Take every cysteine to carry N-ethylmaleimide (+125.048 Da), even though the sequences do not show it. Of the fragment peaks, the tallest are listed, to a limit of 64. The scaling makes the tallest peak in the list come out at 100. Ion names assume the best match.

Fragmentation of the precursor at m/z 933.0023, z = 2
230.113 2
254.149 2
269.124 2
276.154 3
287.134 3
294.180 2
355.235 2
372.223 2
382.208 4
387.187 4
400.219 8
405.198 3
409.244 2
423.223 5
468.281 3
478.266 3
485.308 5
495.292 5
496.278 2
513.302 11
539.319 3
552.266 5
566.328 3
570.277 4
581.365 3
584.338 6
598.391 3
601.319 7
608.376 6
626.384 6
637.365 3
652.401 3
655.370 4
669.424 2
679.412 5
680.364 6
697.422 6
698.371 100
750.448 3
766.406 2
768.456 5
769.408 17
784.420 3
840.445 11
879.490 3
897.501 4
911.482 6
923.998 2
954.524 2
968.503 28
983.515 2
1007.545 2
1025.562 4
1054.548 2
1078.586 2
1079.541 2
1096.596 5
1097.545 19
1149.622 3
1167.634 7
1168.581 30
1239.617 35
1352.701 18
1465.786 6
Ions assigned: 276.154 y2+; 405.198 y3+; 601.319 y5+; 698.371 y6+; 769.408 y7+; 840.445 y8+; 911.482 y9+; 968.503 y10+; 1097.545 y11+; 1168.581 y12+; 1239.617 y13+; 1352.701 y14+; 1465.786 y15+; 400.219 b4+; 513.302 b5+; 626.384 b6+; 697.422 b7+; 768.456 b8+; 897.501 b9+; 954.524 b10+; 1025.562 b11+; 1096.596 b12+; 1167.634 b13+; 387.187 y3-H2O+; 680.364 y6-H2O+; 1079.541 y11-H2O+; 254.149 b3-H2O+; 382.208 b4-H2O+; 495.292 b5-H2O+; 496.278 b5-NH3+; 608.376 b6-H2O+; 679.412 b7-H2O+; 750.448 b8-H2O+; 879.490 b9-H2O+; 1007.545 b11-H2O+; 1078.586 b12-H2O+; 1149.622 b13-H2O+; 372.223 a4+; 485.308 a5+; 598.391 a6+; 669.424 a7+; 923.998 prec-H2O++; 230.113 int. TQ; 269.124 int. GTQ-H2O; 287.134 int. GTQ; 294.180 int. PPV; 355.235 int. QLL; 423.223 int. PPVE; 552.266 int. PPVEE
Best match: LGTQLLAAEGAAAPPVEEK - secure
Modifications: none | Formula: C82H137N21O28 | Bonds covered: 13 of 18 | Protein match: BY PROTMAP: gi|472581160|gb|EMS18909.1| nuclear pore complex protein Nup214 [Rhodosporidium toruloides NP11] gi|647402806|emb|CDR49007.1| RHTO0S22e01134g1_1 [Rhodosporidium toruloides] (FGENESH: predicted gene_15.166, A0A0K3CN15) | Location: 1444-1462 | Species: Rhodotorula toruloides | Precursor neutral mass: 1863.990 Da

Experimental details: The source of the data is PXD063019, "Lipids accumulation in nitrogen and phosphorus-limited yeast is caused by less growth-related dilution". The study's record names Yarrowia lipolytica and Rhodotorula toruloides. The sample: strain: IFO0880; material: cells; method: label-free data-dependent acquisition, Orbitrap Fusion Lumos. Digestion was done with trypsin. The spectra were recorded with HCD fragmentation.